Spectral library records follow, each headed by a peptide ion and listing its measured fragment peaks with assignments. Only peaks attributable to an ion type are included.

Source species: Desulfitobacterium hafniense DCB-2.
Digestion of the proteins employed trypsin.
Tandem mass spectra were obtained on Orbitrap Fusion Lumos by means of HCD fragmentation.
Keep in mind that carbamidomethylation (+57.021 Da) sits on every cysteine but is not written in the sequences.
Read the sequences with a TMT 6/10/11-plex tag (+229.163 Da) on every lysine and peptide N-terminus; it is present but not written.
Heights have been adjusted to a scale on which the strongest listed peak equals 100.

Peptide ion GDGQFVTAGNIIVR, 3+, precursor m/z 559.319
m/z 120.0816 | rel 45 | ion imm(F); m/z 145.0981 | rel 6 | ion TA-CO internal; m/z 158.0935 | rel 2 | ion y1-NH3; m/z 172.0729 | rel 3 | ion GN internal; m/z 173.0933 | rel 4 | ion TA internal; m/z 175.1201 | rel 14 | ion y1; m/z 183.1140 | rel 3 | ion VT-H2O internal; m/z 185.1661 | rel 2 | ion IV-CO internal; m/z 200.1407 | rel 2 | ion NI-CO internal; m/z 201.1247 | rel 4 | ion VT internal;
m/z 213.1612 | rel 2 | ion IV internal; m/z 228.1359 | rel 1 | ion NI internal; m/z 230.1152 | rel 1 | ion TAG internal; m/z 230.1718 | rel 2 | ion cleaved tag; m/z 243.1105 | rel 4 | ion AGN internal; m/z 257.1626 | rel 5 | ion y2-NH3; m/z 274.1893 | rel 5 | ion y2; m/z 285.1577 | rel 6 | ion GNI internal; m/z 287.1938 | rel 2 | ion b1; m/z 344.1590 | rel 5 | ion TAGN internal;
m/z 356.1954 | rel 3 | ion AGNI internal; m/z 370.2476 | rel 3 | ion y3-NH3; m/z 387.2743 | rel 8 | ion y3; m/z 398.2428 | rel 2 | ion GNII internal; m/z 402.2220 | rel 10 | ion b2; m/z 431.2487 | rel 1 | ion a3; m/z 459.2437 | rel 13 | ion b3; m/z 500.3593 | rel 4 | ion y4; m/z 587.3032 | rel 100 | ion b4; m/z 597.3763 | rel 2 | ion y5-NH3;
m/z 614.4029 | rel 6 | ion y5; m/z 654.3983 | rel 2 | ion y6-NH3; m/z 671.4246 | rel 32 | ion y6; m/z 706.3776 | rel 23 | ion a5; m/z 717.3466 | rel 3 | ion b5-NH3; m/z 734.3727 | rel 48 | ion b5; m/z 742.4623 | rel 22 | ion y7; m/z 805.4470 | rel 2 | ion a6; m/z 825.4999 | rel 1 | ion y8-H2O; m/z 826.4879 | rel 2 | ion y8-NH3;
m/z 833.4420 | rel 4 | ion b6; m/z 843.5104 | rel 47 | ion y8; m/z 916.4795 | rel 2 | ion b7-H2O; m/z 942.5795 | rel 5 | ion y9
Est. probability: 0.99

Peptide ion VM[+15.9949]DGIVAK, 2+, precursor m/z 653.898
m/z 230.1712 | rel 40 | ion cleaved tag; m/z 301.2452 | rel 39 | ion a1; m/z 329.2403 | rel 14 | ion b1; m/z 376.2779 | rel 13 | ion y1; m/z 412.2781 | rel 3 | ion b2-CH4SO; m/z 429.3048 | rel 1 | ion y2-H2O; m/z 447.3155 | rel 17 | ion y2; m/z 527.3058 | rel 21 | ion b3-CH4SO; m/z 546.3845 | rel 13 | ion y3; m/z 584.3275 | rel 7 | ion b4-CH4SO;
m/z 591.3044 | rel 4 | ion b3; m/z 621.8983 | rel 100 | ion prec-CH4SO++; m/z 648.3263 | rel 2 | ion b4; m/z 659.4692 | rel 2 | ion y4; m/z 697.4125 | rel 12 | ion b5-CH4SO; m/z 716.4908 | rel 23 | ion y5; m/z 733.4156 | rel 2 | ion a5; m/z 761.4112 | rel 3 | ion b5; m/z 796.4813 | rel 10 | ion b6-CH4SO; m/z 831.5183 | rel 6 | ion y6;
m/z 860.4796 | rel 2 | ion b6; m/z 867.5189 | rel 6 | ion b7-CH4SO; m/z 914.5560 | rel 18 | ion y7-CH4SO; m/z 931.5142 | rel 1 | ion b7; m/z 978.5544 | rel 1 | ion y7
Est. probability: 0.99

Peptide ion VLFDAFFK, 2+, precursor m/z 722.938
m/z 120.0814 | rel 7 | ion imm(F); m/z 230.1711 | rel 100 | ion cleaved tag; m/z 263.1035 | rel 4 | ion FD internal; m/z 301.2451 | rel 46 | ion a1; m/z 329.2401 | rel 59 | ion b1; m/z 334.1408 | rel 6 | ion FDA internal; m/z 376.1880 | rel 5 | ion LFD internal; m/z 376.2775 | rel 34 | ion y1; m/z 414.3297 | rel 7 | ion a2; m/z 442.3252 | rel 34 | ion b2;
m/z 523.3466 | rel 39 | ion y2; m/z 561.4000 | rel 4 | ion a3; m/z 589.3940 | rel 13 | ion b3; m/z 670.4150 | rel 21 | ion y3; m/z 704.4206 | rel 62 | ion b4; m/z 741.4522 | rel 49 | ion y4; m/z 775.4577 | rel 25 | ion b5; m/z 856.4794 | rel 20 | ion y5; m/z 894.5309 | rel 10 | ion a6; m/z 922.5253 | rel 19 | ion b6;
m/z 1003.5482 | rel 25 | ion y6; m/z 1069.5964 | rel 7 | ion b7; m/z 1116.6324 | rel 33 | ion y7
Est. probability: 0.99

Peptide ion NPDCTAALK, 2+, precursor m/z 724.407
m/z 133.0436 | rel 9 | ion imm(C(cam)); m/z 230.1713 | rel 100 | ion cleaved tag; m/z 316.2204 | rel 26 | ion y4++; m/z 344.2149 | rel 46 | ion b1; m/z 358.2305 | rel 22 | ion y5-NH3++; m/z 376.2773 | rel 36 | ion y1; m/z 441.2677 | rel 15 | ion b2; m/z 489.3619 | rel 16 | ion y2; m/z 556.2941 | rel 13 | ion b3; m/z 560.4007 | rel 17 | ion y3;
m/z 732.4843 | rel 20 | ion y5; m/z 888.4131 | rel 15 | ion b6; m/z 892.5160 | rel 14 | ion y6; m/z 959.4489 | rel 16 | ion b7; m/z 1104.5952 | rel 34 | ion y8
Est. probability: 0.99

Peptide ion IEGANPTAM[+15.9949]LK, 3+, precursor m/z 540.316
m/z 171.1138 | rel 13 | ion PT-CO internal; m/z 181.0982 | rel 16 | ion PT-H2O internal; m/z 199.1088 | rel 4 | ion PT internal; m/z 219.0810 | rel 2 | ion AM[+15.9949] internal; m/z 230.1716 | rel 20 | ion cleaved tag; m/z 252.1357 | rel 3 | ion PTA-H2O internal; m/z 270.1464 | rel 2 | ion PTA internal; m/z 286.7039 | rel 5 | ion y3-CH4SO++; m/z 315.2615 | rel 6 | ion a1; m/z 318.7036 | rel 2 | ion y3++;
m/z 343.2566 | rel 10 | ion b1; m/z 376.2783 | rel 45 | ion y1; m/z 417.1827 | rel 2 | ion PTAM[+15.9949] internal; m/z 444.3046 | rel 2 | ion a2; m/z 453.2729 | rel 2 | ion y6++; m/z 472.2999 | rel 14 | ion b2; m/z 489.3631 | rel 39 | ion y2; m/z 511.3108 | rel 2 | ion b3-H2O; m/z 529.3218 | rel 25 | ion b3; m/z 572.3641 | rel 15 | ion a4;
m/z 572.4005 | rel 30 | ion y3-CH4SO; m/z 600.3591 | rel 44 | ion b4; m/z 636.3991 | rel 15 | ion y3; m/z 643.4380 | rel 37 | ion y4-CH4SO; m/z 686.4075 | rel 16 | ion a5; m/z 697.3768 | rel 4 | ion b5-NH3; m/z 707.4365 | rel 16 | ion y4; m/z 714.4022 | rel 100 | ion b5; m/z 744.4862 | rel 7 | ion y5-CH4SO; m/z 808.4844 | rel 3 | ion y5;
m/z 841.5389 | rel 2 | ion y6-CH4SO; m/z 894.4932 | rel 2 | ion b7-H2O; m/z 912.5038 | rel 3 | ion b7; m/z 983.5406 | rel 2 | ion b8
Est. probability: 0.99